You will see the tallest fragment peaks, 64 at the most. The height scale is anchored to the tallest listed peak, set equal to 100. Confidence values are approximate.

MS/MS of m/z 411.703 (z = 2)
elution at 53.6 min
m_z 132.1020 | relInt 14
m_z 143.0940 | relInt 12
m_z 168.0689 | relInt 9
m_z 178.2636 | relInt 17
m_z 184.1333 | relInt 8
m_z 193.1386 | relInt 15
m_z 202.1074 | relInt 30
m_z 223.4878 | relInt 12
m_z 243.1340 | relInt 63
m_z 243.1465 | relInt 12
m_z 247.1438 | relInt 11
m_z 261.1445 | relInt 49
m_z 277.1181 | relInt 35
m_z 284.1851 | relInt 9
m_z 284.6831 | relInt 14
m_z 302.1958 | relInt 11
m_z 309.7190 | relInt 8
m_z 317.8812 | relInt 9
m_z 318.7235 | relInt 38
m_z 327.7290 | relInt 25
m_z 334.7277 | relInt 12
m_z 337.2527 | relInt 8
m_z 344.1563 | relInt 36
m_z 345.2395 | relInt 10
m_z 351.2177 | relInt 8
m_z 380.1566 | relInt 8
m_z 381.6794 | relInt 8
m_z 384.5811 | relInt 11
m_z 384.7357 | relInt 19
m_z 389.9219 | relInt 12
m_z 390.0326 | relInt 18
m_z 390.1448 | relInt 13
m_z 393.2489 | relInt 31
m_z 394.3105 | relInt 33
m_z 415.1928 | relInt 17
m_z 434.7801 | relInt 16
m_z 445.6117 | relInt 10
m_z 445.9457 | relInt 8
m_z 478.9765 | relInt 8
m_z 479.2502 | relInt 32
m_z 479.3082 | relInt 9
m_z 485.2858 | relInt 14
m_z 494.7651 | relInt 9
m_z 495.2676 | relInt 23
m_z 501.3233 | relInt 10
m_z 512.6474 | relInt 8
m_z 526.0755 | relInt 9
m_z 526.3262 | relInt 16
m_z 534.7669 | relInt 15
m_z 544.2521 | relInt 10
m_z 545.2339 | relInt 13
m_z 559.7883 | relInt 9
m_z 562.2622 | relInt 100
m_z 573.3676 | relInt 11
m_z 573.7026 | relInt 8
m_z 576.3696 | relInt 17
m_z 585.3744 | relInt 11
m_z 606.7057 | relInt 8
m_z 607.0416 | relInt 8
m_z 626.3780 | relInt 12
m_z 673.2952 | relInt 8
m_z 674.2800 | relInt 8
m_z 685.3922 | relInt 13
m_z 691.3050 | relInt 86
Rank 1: ASGQAFEL
Reliability: 70%
Alternatives: NQTAFEI (15%); TNQAFEI (5%)
Different peptides fit this precursor.
Fragment ions, taking the likeliest candidate:
132.1020	y1+
243.1340	y2-H2O+
261.1445	y2+
344.1563	b4+
415.1928	b5+
479.2502	y4+
544.2521	b6-H2O+
545.2339	b6-NH3+
562.2622	b6+
673.2952	b7-H2O+
674.2800	b7-NH3+
691.3050	b7+

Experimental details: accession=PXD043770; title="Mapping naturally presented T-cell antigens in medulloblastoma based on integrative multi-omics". The sample was sourced from Homo sapiens. Sample details: material: brain tumor tissue; clinical group: medulloblastoma; extract: HLA class I immunoprecipitation (W6/32). These are peptides measured without any protease digest. The spectra come from Orbitrap Fusion Lumos, and fragmentation was by CID.